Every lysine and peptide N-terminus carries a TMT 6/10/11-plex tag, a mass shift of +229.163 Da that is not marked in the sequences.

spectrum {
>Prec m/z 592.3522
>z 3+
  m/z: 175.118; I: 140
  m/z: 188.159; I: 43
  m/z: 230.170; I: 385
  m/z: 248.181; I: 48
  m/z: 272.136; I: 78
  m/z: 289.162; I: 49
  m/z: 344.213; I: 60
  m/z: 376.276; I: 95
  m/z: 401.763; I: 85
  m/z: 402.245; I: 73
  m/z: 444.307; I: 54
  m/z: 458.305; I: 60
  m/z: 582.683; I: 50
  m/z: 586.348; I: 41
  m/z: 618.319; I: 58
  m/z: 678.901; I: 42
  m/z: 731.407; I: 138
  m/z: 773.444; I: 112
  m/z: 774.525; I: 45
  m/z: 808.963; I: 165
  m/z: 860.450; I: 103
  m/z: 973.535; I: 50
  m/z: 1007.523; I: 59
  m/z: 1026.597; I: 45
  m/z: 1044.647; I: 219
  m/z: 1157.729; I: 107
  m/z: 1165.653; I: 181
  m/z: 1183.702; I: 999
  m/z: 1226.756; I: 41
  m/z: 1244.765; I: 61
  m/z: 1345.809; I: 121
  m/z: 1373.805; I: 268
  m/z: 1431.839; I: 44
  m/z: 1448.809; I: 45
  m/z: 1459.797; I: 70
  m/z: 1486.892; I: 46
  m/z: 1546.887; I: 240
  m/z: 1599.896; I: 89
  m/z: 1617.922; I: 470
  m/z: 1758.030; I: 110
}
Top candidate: not identified

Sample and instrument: Source species: Canis lupus familiaris. Experimental condition: strain: MDCK-II. Protease for the digest: trypsin. These spectra were measured on Orbitrap Fusion Lumos.